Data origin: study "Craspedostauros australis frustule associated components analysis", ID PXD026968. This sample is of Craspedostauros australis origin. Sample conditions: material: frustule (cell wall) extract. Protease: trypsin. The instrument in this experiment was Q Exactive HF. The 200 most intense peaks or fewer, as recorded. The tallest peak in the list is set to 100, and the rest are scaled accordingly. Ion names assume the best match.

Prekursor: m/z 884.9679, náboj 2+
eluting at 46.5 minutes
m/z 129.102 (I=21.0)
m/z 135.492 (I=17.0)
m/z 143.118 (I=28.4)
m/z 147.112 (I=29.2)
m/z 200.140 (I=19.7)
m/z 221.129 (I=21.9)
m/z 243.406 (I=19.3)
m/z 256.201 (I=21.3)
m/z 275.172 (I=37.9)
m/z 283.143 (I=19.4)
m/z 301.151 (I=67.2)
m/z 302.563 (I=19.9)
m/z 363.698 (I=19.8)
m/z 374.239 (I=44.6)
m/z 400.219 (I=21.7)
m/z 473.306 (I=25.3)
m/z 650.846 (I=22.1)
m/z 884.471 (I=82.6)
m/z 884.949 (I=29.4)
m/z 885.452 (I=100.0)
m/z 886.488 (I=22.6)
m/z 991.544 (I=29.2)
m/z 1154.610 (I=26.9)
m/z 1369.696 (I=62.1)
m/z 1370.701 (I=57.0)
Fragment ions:
  147.112 y1 +K
  275.172 y3 +GA
  374.239 y4 +V
  473.306 y5 +V
  991.544 y9
  1154.610 y10 +Y
  1369.696 y12 +SQ
  301.151 b3 +TAQ
  400.219 b4 +V
  129.102 y1-H2O
  200.140 y2-H2O
  283.143 b3-H2O
  1370.701 y12 isotope
Peptide candidates:
  TAQVSQYNYQLVVGAK, probability 0.99
Calculated monoisotopic mass: 1767.9155 Da; Mass error: +3.2 ppm; Explained intensity: 53%; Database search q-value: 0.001; From protein: threonine--tRNA ligase (CAUS1442_LOCUS12393, A0A7R9X172); Location: 252-267; Taxon: Craspedostauros australis; Order not shown by the fragments: T1-Q3, S5-Q6, N8-L11, G14-A15